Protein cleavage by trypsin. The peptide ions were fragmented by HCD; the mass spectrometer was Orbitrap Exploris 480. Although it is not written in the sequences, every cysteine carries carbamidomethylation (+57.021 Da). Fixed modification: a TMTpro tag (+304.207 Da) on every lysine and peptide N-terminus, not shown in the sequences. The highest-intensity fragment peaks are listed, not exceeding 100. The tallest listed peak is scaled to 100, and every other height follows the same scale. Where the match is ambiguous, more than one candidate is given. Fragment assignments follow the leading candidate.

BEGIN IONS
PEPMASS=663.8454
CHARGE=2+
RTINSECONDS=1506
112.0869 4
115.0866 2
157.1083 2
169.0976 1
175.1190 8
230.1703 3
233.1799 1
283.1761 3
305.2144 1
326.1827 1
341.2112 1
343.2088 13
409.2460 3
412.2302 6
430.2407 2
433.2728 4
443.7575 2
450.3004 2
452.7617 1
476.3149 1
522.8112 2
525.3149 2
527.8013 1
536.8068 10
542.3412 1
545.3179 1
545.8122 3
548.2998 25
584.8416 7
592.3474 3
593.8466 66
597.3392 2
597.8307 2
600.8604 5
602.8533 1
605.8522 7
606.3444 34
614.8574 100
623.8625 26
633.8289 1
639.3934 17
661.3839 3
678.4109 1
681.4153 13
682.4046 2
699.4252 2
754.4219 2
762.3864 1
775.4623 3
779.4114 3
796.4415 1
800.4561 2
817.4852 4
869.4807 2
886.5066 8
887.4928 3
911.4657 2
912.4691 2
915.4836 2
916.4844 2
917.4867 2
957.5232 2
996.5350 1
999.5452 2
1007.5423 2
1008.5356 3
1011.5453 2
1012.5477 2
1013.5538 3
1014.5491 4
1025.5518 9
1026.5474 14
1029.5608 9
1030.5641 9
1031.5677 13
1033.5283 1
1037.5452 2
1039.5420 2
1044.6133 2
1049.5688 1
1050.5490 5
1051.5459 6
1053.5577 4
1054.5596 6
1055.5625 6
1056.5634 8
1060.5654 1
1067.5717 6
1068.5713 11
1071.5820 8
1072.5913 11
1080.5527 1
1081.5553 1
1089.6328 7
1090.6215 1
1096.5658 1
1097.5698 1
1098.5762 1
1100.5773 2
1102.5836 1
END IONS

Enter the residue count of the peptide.
Its length is 8 residues.

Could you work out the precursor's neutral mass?
With 1.00728 as the proton mass, (m/z − 1.00728) × 2 = 1325.676 Da.

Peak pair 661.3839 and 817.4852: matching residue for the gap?
A gap of 156.1013 fits arginine (R), residue mass 156.1011.

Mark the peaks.
175.1190 → y(1)
343.2088 → y(3)
433.2728 → b(1)
548.2998 → b(2)
661.3839 → b(3)
817.4852 → b(4)
409.2460 → b(4)(2+)
157.1083 → y(1)-H2O
326.1827 → y(3)-NH3
412.2302 → y(4)-H3PO4
681.4153 → y(6)-H3PO4
341.2112 → y(6)-H3PO4(2+)
796.4415 → y(7)-H3PO4
800.4561 → b(4)-NH3
886.5066 → b(5)-H3PO4
443.7575 → b(5)-H3PO4(2+)
527.8013 → b(7)-H3PO4(2+)
614.8574 → precursor-H3PO4(2+)
112.0869 → imm. R-NH3
305.2144 → cleaved tag

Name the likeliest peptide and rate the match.
QDLRS[Phospho]PAR (prob. 0.99)

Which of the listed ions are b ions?
b1, b2, b3 and b4.

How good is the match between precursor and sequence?
Calculation gives m/z 663.8462, hence an error of -1.1 ppm.